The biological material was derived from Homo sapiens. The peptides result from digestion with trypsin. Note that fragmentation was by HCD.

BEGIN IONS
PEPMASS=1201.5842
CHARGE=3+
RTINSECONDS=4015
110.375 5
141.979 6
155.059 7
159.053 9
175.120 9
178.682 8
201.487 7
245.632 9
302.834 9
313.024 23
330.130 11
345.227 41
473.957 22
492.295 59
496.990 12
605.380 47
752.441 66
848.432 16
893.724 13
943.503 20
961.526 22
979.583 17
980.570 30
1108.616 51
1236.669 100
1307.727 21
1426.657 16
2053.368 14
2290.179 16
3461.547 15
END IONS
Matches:
  FMLNGALTIGTMDGANVEMAEEAGAENLFIFGLR: 0.90
Mods: none
Elemental formula: C158H248N40O50S3
Calculated mass: 3601.7255 Da
Matched intensity: 69%
Bonds covered: 11 of 33
Protein: Glycogen phosphorylase, brain form (PYGB, P11216)
Location: 682-715
Species: Homo sapiens
Order not fixed by the main ion series: F1-T8, G10-E22, G24-A25, N27-L28, G32-L33
What each peak is: y1 (175.120), int AEE (330.130), y3 (345.227), y4 (492.295), y5 (605.380), y6 (752.441), b8 (848.432), b9-H2O (943.503), b9 (961.526), y8 (979.583), y9 (1108.616), y11 (1236.669), y12 (1307.727)